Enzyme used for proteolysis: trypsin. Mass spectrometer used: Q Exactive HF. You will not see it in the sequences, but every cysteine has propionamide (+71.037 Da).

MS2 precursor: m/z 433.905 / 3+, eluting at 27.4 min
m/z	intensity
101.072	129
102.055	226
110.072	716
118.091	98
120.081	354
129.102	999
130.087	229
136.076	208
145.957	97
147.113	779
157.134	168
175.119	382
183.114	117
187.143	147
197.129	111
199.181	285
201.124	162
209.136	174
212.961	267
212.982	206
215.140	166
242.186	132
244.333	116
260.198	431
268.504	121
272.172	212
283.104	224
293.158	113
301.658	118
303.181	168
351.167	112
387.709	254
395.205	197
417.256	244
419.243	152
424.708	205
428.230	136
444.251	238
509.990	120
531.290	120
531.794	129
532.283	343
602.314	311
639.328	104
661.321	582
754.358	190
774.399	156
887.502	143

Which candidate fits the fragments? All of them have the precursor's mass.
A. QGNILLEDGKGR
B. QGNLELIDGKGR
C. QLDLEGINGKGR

Final answer: A, QGNILLEDGKGR. Number of matched b and y ions: 9 for A, 6 for B and 4 for C.

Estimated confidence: near certain
What each peak is:
y1 175.119
y4 417.256
y4(2+) 209.136
y5 532.283
y6 661.321
y7 774.399
y7(2+) 387.709
y8 887.502
y8(2+) 444.251
b3-NH3 283.104
b4-H2O 395.205
a1 101.072
prec-NH3(3+) 428.230
immonium E 102.055